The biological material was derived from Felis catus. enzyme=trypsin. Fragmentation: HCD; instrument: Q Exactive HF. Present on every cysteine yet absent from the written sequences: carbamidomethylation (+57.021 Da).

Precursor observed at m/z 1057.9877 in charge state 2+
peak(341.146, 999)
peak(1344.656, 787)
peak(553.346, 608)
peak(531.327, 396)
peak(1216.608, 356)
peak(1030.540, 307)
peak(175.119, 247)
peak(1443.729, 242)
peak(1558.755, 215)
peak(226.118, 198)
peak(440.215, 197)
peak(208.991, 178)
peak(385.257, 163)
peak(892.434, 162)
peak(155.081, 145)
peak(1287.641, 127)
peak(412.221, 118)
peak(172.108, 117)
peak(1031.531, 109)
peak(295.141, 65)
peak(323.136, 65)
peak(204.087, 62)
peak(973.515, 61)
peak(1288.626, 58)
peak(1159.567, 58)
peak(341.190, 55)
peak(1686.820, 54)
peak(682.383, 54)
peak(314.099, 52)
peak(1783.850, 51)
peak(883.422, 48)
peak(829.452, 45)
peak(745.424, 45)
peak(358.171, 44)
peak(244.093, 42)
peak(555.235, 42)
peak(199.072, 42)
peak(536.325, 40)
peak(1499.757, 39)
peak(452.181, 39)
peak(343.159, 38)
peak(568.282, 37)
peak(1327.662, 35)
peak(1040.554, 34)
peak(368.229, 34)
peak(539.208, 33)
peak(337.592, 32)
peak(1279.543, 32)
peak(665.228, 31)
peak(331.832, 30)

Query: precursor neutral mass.
2113.961 Da; that is (m/z − 1.00728) times 2.

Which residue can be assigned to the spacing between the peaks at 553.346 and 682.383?
The gap amounts to 129.037; the matching residue is glutamate (E) at residue mass 129.043.

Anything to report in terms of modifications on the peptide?
No, there is none to report.

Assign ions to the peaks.
175.12 -> y1 +R, 385.26 -> y3 +PL, 553.35 -> y5 +PA, 682.38 -> y6 +E, 829.45 -> y7 +F, 973.52 -> y9 +GS, 1030.54 -> y10 +G, 1159.57 -> y11 +E, 1216.61 -> y12 +G, 1287.64 -> y13 +A, 1344.66 -> y14 +G, 1443.73 -> y15 +V, 1558.76 -> y16 +D, 1686.82 -> y18 +GA, 1783.85 -> y19 +P, 892.43 -> y19++, 368.23 -> y3-NH3, 536.33 -> y5-NH3, 883.42 -> y19-H2O++, 314.10 -> b3-H2O, 539.21 -> b6-H2O, 155.08 -> int. PG, 226.12 -> int. PGA, 244.09 -> int. GAD, 341.15 -> int. PGAD, 343.16 -> int. GADV, 440.22 -> int. PGADV

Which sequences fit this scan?
DSEPGADVGAGEGGSFEPAPLR
Posterior probability: 99%
Also possible: none